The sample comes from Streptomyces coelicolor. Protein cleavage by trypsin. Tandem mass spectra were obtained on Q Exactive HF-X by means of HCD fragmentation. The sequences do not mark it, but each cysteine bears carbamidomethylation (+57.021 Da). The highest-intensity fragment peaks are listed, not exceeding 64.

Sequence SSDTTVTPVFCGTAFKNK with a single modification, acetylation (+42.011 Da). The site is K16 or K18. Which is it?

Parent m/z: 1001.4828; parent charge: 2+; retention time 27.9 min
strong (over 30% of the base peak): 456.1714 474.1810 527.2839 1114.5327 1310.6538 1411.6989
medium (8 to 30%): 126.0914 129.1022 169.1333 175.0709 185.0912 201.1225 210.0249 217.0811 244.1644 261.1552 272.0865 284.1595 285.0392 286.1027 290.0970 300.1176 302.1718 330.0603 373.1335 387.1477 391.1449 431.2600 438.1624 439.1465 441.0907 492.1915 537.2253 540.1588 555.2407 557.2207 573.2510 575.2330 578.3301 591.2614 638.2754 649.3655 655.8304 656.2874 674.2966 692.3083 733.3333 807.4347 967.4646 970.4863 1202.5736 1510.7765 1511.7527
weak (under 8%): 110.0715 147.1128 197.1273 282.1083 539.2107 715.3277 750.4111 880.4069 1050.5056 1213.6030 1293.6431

The modification sits at K16, so the peptide is SSDTTVTPVFCGTAFK(ac)NK. What is seen for y1 at 147.1128 and y2 at 261.1552 fits K16 and does not fit K18.

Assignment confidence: confident, 99%
Explained peaks:
K(ac)-17 immonium: 126.0914
y1-18: 129.1022
y1: 147.1128
int PV-28: 169.1333
b2: 175.0709
int PV: 197.1273
int TV: 201.1225
int DT: 217.0811
y2: 261.1552
b3-18: 272.0865
int TTV-18: 284.1595
b3: 290.0970
int TTV: 302.1718
b4-18: 373.1335
b4: 391.1449
y3: 431.2600
b5-18: 474.1810
b5: 492.1915
b6-18: 573.2510
y4: 578.3301
b6: 591.2614
y5: 649.3655
y11^2+: 655.8304
b7-18: 674.2966
b7: 692.3083
y6: 750.4111
y7: 807.4347
y8: 967.4646
y9: 1114.5327
y10: 1213.6030
y11: 1310.6538
y12: 1411.6989
y13: 1510.7765